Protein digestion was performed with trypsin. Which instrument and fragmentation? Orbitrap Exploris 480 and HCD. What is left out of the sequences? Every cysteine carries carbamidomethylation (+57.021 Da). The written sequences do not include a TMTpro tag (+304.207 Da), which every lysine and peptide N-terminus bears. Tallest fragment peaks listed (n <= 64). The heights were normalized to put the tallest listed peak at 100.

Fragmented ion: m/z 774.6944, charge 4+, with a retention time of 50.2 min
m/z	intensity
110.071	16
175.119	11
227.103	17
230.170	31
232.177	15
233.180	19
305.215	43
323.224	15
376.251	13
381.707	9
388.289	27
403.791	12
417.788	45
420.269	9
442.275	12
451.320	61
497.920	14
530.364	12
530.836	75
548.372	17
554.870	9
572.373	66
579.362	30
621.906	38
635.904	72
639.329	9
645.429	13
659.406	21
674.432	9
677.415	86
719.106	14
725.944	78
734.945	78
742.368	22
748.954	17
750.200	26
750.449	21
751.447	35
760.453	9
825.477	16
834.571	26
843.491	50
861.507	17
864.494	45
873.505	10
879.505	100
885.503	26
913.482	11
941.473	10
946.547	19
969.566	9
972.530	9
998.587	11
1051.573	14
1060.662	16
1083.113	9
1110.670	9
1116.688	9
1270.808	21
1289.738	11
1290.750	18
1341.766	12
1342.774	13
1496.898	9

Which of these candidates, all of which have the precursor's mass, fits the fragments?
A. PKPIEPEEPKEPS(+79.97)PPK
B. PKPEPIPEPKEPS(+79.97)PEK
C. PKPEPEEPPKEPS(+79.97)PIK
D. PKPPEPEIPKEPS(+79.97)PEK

The answer is B.

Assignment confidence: 0.99
Fragment ions: 227.103 internal PE, 305.215 tag ion, 417.788 b2++, 451.320 y1+, 530.364 internal KP, 530.836 b4++, 579.362 b5++, 635.904 b6++, 659.406 y3-H2O+, 677.415 y3+, 719.106 b11+++, 748.954 b8++, 750.200 precursor-H3PO4++++, 750.449 precursor-H3PO4++++ isotope, 751.447 b12+++, 834.571 b2+, 843.491 y5-H3PO4+, 864.494 y10-H3PO4++, 885.503 internal PEPKE, 913.482 y10++, 941.473 y5+, 969.566 y12-H3PO4++, 972.530 y6-H3PO4+, 1060.662 b4+, 1270.808 b6+, 1496.898 b8+